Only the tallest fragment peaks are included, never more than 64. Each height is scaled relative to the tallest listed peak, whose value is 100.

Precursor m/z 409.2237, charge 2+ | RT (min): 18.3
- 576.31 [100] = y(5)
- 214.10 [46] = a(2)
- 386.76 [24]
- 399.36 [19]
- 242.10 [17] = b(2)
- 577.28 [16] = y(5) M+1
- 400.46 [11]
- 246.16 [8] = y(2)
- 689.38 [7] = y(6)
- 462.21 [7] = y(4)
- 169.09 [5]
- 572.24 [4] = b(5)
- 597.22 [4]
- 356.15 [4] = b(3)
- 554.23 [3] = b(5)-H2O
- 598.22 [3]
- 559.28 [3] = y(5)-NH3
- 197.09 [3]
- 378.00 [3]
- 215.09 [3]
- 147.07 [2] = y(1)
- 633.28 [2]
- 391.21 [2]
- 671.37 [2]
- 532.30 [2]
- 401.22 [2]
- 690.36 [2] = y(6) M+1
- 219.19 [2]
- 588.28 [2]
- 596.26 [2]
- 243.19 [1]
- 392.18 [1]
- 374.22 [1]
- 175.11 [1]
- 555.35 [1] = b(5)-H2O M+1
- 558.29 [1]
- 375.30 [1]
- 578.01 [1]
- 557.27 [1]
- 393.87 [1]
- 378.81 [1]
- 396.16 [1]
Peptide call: [Carbamidomethyl]-AINSEVK (80%); or none of these (20%)
Observed mass: 816.433 Da

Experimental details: Source species: Mycobacterium tuberculosis variant bovis BCG. Digestion was done with trypsin. Data acquired on LTQ Orbitrap Velos Pro. The fragment scans are low resolution (about ±0.5 m/z).